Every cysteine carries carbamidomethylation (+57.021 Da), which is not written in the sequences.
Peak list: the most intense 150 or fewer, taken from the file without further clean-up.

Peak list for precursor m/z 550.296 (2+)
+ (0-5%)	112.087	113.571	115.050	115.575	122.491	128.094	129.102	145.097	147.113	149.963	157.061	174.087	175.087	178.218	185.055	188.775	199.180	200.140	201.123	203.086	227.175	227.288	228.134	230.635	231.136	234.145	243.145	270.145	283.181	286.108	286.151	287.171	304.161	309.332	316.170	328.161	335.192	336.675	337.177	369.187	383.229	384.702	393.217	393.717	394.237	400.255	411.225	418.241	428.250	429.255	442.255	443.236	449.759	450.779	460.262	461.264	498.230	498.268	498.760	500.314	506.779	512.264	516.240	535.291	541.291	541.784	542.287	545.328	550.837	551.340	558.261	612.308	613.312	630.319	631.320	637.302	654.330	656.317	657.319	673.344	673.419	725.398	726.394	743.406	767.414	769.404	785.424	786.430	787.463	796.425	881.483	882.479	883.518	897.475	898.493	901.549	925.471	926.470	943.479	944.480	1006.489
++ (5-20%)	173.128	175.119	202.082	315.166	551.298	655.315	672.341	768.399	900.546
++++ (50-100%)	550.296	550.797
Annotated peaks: 550.296 = p^2+, 550.797 = p^2+ isotope, 202.082 = b2, 315.166 = b3, 655.315 = y5-NH3, 551.298 = p^2+ 2nd isotope, 672.341 = y5, 175.119 = y1, 768.399 = y6-NH3, 460.262 = y3, 656.317 = y5-NH3 isotope, 654.330 = y5-H2O, 925.471 = b8, 336.675 = y5^2+, 897.475 = a8, 287.171 = a3, 785.424 = y6, 673.344 = y5 isotope, 393.217 = y6^2+, 449.759 = y7^2+, 428.250 = b4, 541.784 = p-NH3^2+, 926.470 = b8 isotope, 316.170 = b3 isotope, 769.404 = y6-NH3 isotope, 767.414 = y6-H2O, 881.483 = y7-NH3, 541.291 = p-H2O^2+, 304.161 = y2, 498.230 = internal PDRE, 443.236 = y3-NH3, 112.087 = Imm-R-NH3, 506.779 = y8^2+, 203.086 = b2 isotope, 796.425 = b7, 228.134 = internal NI, 393.717 = y6^2+ isotope, 786.430 = y6 isotope, 185.055 = b2-NH3, 461.264 = y3 isotope, 882.479 = y7-NH3 isotope, 328.161 = y5-NH3^2+, 286.151 = y2-H2O, 400.255 = a4, 558.261 = y4-NH3, 542.287 = p-NH3^2+ isotope, 369.187 = internal PDR, 337.177 = y5^2+ isotope, 498.268 = y8-NH3^2+, 657.319 = y5-NH3 2nd isotope, 200.140 = internal NI-CO, 384.702 = y6-NH3^2+, 199.180 = internal IL-CO, 227.175 = internal IL, 174.087 = a2, 411.225 = b4-NH3, 442.255 = y3-H2O, 429.255 = b4 isotope
Possible peptides:
1) SNILPDRER - 0.99
Modified residues: none | Chemical formula: C45H78N16O16 | Monoisotopic mass: 1098.5782 Da | Matched intensity: 84% | Cleavages seen: 7 of 8 | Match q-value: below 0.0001 | Order not shown by the fragments: P5-D6
Likely co-fragmented peptide: TVLNKPITSK, charge 2, m/z 550.84; its peaks: 147.113 = y1, 201.123 = b2, 234.145 = y2, 335.192 = y3, 545.328 = y5, 673.419 = y6, 787.463 = y7, 900.546 = y8

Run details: Origin (species): Flavobacterium johnsoniae UW101. Sample conditions: strain: UW101; extract: SDS-PAGE gel bands, trypsin digest. Digestion of the proteins employed trypsin. These spectra were measured on Orbitrap Fusion Lumos.